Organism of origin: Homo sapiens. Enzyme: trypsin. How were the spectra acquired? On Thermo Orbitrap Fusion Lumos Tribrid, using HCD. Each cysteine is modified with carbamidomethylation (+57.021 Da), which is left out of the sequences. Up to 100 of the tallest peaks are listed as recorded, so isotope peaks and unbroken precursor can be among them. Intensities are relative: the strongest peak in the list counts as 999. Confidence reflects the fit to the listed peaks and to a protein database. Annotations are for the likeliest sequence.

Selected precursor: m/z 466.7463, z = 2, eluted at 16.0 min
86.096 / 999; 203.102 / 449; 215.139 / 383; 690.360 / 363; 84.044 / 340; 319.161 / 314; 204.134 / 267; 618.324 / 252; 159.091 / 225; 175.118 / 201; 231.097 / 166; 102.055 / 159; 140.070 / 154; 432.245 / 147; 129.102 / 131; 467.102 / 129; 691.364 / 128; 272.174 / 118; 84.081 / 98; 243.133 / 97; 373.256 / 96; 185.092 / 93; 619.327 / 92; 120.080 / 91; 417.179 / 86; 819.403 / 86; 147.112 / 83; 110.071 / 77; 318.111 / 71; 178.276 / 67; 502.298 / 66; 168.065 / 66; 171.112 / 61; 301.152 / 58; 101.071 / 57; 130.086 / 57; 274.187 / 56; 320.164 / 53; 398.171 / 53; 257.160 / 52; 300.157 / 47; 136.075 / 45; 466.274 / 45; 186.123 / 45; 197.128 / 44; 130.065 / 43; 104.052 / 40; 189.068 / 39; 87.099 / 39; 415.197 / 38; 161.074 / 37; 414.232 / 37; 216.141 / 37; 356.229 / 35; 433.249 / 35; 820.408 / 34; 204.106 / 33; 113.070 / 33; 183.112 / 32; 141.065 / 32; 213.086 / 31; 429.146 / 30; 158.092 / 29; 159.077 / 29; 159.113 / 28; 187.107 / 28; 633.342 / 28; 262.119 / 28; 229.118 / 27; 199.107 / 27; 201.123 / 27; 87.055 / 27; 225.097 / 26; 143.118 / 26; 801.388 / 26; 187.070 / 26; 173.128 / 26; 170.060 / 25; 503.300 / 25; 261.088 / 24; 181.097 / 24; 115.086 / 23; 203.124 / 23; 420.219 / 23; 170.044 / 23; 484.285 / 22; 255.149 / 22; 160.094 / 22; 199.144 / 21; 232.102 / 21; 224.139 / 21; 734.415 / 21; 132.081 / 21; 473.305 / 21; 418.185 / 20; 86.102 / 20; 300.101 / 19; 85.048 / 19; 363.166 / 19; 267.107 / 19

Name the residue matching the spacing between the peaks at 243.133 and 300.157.
Gap: 57.024 | Match: glycine (G) | Residue mass: 57.021

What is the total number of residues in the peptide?
Its length is 8 residues.

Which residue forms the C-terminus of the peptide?
Arginine (R).

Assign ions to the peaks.
  175.118 y1+ +R
  274.187 y2+ +V
  373.256 y3+ +V
  502.298 y4+ +E
  633.342 y5+ +M
  690.360 y6+ +G
  819.403 y7+ +E
  243.133 b2+ +LE
  300.157 b3+ +G
  158.092 y1-NH3+
  257.160 y2-NH3+
  356.229 y3-NH3+
  484.285 y4-H2O+
  801.388 y7-H2O+
  215.139 a2+
  300.101 int EGM-H2O
  318.111 int EGM
  417.179 int GMEV
  84.044 immonium E-H2O
  86.096 immonium L/I
  102.055 immonium E
  104.052 immonium M
  85.048 immonium E-H2O isotope
  87.099 immonium L/I isotope
  216.141 a2+ isotope
  418.185 int GMEV isotope
  503.300 y4+ isotope
  691.364 y6+ isotope
  820.408 y7+ isotope

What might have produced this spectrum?
LEGMEVVR, probability 0.99

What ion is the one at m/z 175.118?
Assignment for m/z 175.118: y1+, i.e. the last residue (R), charge 1+.